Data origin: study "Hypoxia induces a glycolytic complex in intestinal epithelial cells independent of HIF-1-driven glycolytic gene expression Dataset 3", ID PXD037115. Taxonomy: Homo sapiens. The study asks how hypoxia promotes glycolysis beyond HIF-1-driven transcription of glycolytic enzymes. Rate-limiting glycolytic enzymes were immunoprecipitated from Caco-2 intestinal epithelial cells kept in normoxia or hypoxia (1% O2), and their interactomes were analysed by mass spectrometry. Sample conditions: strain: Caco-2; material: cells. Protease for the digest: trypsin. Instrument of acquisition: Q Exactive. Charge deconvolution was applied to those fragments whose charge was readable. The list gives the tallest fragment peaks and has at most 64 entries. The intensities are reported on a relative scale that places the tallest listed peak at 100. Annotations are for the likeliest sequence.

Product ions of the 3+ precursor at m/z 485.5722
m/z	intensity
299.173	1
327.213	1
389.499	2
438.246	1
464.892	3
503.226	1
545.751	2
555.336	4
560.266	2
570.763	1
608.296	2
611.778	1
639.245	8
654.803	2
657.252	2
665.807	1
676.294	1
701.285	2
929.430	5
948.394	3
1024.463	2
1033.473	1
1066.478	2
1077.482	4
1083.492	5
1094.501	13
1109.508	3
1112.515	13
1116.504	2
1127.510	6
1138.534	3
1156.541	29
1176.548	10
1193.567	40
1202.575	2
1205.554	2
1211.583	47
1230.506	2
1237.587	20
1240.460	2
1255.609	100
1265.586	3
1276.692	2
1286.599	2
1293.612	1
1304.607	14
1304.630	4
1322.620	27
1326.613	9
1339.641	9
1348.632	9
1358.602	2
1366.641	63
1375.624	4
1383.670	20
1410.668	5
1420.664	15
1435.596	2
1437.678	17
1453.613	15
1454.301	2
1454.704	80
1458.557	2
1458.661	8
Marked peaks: no ion series assigned
Proposed peptide: unknown